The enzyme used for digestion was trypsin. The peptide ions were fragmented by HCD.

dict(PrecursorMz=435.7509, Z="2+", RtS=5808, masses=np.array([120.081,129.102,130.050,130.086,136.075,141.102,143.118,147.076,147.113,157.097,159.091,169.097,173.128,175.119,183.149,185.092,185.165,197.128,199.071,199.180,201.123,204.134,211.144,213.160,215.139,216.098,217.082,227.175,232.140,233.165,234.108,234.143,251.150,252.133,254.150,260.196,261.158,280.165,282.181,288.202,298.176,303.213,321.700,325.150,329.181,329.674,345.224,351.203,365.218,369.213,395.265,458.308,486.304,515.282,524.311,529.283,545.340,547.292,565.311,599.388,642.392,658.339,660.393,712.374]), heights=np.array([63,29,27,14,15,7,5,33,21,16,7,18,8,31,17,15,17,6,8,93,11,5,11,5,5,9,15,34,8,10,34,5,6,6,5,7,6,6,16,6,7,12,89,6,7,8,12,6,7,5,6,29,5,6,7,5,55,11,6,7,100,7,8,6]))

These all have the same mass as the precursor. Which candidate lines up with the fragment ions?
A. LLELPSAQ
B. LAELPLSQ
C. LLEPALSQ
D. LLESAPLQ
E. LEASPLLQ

C
Match counts for b and y ions: 3 for A, 3 for B, 5 for C, 3 for D and 1 for E.

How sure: 95%
Assigned peaks: [(130.050, "y1-NH3"), (147.076, "y1"), (199.180, "a2"), (216.098, "y2-H2O"), (217.082, "y2-NH3"), (227.175, "b2"), (234.108, "y2"), (282.181, "internal PAL"), (329.181, "y3-H2O"), (369.213, "internal PALS"), (515.282, "y5"), (524.311, "b5")]